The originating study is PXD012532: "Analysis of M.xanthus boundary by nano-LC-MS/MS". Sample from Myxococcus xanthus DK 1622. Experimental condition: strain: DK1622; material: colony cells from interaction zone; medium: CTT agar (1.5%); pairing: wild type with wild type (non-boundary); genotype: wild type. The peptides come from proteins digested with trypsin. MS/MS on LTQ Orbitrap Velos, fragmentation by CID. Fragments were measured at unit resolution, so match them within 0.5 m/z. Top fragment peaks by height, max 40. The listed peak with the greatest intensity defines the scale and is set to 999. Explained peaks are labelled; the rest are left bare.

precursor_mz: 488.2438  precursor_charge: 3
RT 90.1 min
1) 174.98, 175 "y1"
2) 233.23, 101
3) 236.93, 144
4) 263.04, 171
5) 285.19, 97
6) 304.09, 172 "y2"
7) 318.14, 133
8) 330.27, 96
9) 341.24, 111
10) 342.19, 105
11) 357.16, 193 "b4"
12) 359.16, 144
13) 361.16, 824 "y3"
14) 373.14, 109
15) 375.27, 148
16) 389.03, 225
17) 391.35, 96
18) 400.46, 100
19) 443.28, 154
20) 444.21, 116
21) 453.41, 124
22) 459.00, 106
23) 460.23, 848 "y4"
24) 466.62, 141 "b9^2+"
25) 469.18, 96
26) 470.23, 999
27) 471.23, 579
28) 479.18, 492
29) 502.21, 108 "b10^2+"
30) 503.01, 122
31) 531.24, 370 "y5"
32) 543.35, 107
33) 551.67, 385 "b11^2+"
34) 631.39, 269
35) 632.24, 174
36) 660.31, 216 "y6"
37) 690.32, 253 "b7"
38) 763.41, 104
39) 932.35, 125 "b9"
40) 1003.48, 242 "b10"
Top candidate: AADVDAFLEAVGER (confidence 0.99)
Modified residues: none
Elemental formula: C63H99N17O23
Calculated monoisotopic mass: 1461.7100 Da
Explained intensity: 44%
Bonds covered: 8 of 13
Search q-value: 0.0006
Protein match: Hydrolase, alpha/beta fold family (MXAN_0201, Q1DFU0)
Residues: 124-137